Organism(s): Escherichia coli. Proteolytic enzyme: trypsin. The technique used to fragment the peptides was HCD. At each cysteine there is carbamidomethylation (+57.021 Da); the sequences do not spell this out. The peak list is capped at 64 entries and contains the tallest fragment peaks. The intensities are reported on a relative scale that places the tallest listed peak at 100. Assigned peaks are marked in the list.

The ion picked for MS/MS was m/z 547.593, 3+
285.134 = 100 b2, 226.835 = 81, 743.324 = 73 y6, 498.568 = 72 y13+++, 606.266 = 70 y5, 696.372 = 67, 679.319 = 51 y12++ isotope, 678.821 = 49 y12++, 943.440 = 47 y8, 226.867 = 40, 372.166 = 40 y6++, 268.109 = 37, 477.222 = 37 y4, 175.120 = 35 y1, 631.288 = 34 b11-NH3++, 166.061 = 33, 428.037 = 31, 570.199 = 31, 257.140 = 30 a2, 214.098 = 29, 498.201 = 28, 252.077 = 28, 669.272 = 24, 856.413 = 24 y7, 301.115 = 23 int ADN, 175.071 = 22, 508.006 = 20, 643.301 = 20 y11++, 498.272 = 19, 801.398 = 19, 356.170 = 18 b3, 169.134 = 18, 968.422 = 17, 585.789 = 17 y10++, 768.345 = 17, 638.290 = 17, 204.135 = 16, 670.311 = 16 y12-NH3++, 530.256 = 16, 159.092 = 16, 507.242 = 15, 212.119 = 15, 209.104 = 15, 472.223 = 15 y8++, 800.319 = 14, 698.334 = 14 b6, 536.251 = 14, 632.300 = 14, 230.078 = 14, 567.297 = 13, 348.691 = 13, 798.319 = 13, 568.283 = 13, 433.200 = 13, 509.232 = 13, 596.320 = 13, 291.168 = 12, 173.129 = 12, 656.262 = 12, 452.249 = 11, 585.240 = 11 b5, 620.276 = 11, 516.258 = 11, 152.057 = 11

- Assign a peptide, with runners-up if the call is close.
  * FHADNLSLHENGMR	0.99